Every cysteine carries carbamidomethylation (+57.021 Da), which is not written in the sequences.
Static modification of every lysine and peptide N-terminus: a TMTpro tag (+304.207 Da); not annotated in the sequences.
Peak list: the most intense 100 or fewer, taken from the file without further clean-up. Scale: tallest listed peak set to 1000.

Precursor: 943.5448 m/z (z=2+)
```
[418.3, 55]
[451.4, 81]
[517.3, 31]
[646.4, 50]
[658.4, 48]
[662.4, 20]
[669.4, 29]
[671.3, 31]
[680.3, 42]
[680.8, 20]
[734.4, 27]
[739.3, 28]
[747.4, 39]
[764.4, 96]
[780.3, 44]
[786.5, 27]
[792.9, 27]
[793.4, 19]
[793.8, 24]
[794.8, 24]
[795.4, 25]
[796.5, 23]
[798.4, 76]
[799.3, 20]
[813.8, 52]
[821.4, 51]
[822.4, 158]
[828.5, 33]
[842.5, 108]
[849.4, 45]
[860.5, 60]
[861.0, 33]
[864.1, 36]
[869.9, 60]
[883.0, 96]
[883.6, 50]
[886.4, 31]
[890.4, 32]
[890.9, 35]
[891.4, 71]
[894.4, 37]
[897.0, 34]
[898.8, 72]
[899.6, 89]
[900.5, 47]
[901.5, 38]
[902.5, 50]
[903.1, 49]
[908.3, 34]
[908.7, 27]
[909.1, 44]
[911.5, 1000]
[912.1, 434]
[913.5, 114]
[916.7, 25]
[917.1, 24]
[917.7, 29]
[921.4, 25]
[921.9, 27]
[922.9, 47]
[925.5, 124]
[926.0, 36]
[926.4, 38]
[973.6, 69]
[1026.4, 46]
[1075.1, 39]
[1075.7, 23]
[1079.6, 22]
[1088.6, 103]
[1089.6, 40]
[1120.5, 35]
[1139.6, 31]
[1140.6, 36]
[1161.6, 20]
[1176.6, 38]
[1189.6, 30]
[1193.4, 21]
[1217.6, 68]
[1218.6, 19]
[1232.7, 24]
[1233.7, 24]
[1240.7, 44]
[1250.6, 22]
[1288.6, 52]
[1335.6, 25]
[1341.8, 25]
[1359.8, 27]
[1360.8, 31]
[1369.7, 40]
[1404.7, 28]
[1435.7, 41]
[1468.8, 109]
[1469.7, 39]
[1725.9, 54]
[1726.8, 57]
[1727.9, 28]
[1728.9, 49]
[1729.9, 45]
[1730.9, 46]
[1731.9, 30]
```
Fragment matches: 451.4 y_1 +K, 669.4 y_3 +AM[+15.9949], 798.4 y_4 +E, 913.5 y_5 +D, 1139.6 y_7 +LI, 1240.7 y_8 +T, 1369.7 y_9 +E, 1468.8 y_10 +V, 418.3 b_1 +I, 517.3 b_2 +V, 646.4 b_3 +E, 747.4 b_4 +T, 860.5 b_5 +L, 973.6 b_6 +I, 1088.6 b_7 +D, 1288.6 b_9 +EA, 1435.7 b_10 +M[+15.9949], 842.5 b_5-H2O, 799.3 y_4 isotope, 1089.6 b_7 isotope, 1469.7 y_10 isotope
What it could be: {"IVETLIDEAM[+15.9949]K": "very high"}
Formula: C71[13C]14H146N14[15N]4O26S; Explained intensity: 21%; From protein: 4-hydroxy-3-methylbut-2-en-1-yl diphosphate synthase (flavodoxin) (ispG, A0A291QGM1); Protein's organism: Streptomyces formicae

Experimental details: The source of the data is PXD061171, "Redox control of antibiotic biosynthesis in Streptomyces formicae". The sample comes from Streptomyces formicae. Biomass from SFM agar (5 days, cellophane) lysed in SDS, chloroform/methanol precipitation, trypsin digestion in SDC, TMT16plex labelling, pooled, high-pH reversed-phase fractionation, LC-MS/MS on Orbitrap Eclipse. Sample details: material: whole-cell biomass; medium: SFM agar; time: 5 days growth. The enzyme used for digestion was trypsin. How were the spectra acquired? On Orbitrap Eclipse, using CID. The fragment scans are low resolution (about ±0.5 m/z).